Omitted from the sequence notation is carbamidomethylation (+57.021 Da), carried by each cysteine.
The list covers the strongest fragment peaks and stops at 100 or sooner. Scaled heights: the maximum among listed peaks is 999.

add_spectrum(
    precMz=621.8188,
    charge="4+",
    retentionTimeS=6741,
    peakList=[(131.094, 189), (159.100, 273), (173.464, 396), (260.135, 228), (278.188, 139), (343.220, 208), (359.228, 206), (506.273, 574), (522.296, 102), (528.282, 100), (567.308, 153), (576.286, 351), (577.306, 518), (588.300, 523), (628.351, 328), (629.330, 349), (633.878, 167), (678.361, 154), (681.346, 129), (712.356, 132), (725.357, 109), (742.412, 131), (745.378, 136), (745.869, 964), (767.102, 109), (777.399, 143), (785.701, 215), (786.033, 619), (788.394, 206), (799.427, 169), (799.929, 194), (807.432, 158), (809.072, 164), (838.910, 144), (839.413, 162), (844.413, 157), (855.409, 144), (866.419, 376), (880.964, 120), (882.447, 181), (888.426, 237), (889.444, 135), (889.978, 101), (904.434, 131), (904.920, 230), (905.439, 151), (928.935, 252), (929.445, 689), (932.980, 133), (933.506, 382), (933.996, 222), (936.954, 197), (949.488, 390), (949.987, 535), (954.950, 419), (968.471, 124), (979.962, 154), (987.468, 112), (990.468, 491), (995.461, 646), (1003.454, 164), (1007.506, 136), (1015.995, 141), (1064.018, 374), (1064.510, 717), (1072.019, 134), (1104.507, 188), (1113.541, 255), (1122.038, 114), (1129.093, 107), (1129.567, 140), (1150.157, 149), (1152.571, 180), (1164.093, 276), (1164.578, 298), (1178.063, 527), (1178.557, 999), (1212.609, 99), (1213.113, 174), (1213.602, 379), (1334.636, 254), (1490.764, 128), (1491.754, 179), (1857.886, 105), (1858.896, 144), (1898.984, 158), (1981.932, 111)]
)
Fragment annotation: 159.100 z1 | 343.220 z3 | 628.351 z6 | 633.878 z12^2 | 799.427 z15^2 | 880.964 z16^2 | 949.488 z17^2 | 1064.018 z19^2 | 1178.063 z21^2 | 359.228 c3 | 588.300 c5 | 725.357 c6 | 888.426 c7 | 1003.454 c8 | 1857.886 c16 | 929.445 c16^2 | 1072.019 c19^2 | 1164.093 c21^2 | 799.929 z15^2 isotope | 949.987 z17^2 isotope | 1064.510 z19^2 isotope | 1178.557 z21^2 isotope | 1858.896 c16 isotope
Hits:
- LIDNDHYDSENIAAIRDGLLAR	90%
Modifications: none; Calculated monoisotopic mass: 2483.2405 Da; Share of listed intensity explained: 34%; Cleavages seen: 10 of 21; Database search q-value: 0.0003; From protein: Spectrin alpha chain, erythrocytic 1 (Spta1, P08032); Location: 540-561; Measured neutral mass: 2483.246 Da; Stretches of unproven order: I2-D3, N4-D5, S9-E10, N11-R16, D17-L19, L20-A21

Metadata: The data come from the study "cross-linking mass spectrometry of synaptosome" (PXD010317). Biological source: Mus musculus. The sample: run type: fraction series; strain: C57BL/6; material: hippocampus; extract: synaptosome fraction; treatment: DSSO cross-linking; fraction: SCX fraction 17. Digestion protease: trypsin. The spectra come from LTQ Orbitrap Elite, and fragmentation was by ETD.